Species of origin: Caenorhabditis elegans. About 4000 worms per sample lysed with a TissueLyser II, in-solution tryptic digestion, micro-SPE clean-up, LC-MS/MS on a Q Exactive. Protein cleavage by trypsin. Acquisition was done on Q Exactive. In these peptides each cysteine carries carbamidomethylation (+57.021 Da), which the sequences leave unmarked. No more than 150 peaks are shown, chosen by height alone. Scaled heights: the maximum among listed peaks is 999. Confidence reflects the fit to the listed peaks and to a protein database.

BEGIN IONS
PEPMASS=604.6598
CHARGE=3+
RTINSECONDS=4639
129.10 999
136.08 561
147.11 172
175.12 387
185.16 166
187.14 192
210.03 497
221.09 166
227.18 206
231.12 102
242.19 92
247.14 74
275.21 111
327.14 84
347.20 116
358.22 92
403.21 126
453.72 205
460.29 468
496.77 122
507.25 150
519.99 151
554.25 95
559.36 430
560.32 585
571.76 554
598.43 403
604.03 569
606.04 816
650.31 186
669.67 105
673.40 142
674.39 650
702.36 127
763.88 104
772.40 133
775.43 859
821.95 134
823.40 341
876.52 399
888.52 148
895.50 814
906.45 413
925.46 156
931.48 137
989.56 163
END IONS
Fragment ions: y7 = 775.43, y6 = 674.39, y4 = 460.29, y5 = 559.36, b10-H2O = 906.45, y1 = 175.12, b9 = 823.40, b10-H2O++ = 453.72, y9 = 989.56, y8 = 888.52, b9-H2O++ = 403.21, y3 = 347.20
Candidate peptides:
1. GTLHGGQTATLTDVITAR (fairly high)
Modifications: none
Precursor error: +2.1 ppm
Cleavages seen: 8 of 17
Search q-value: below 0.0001
Taxon: Caenorhabditis elegans
Stretches of unproven order: G1-A9, T16-A17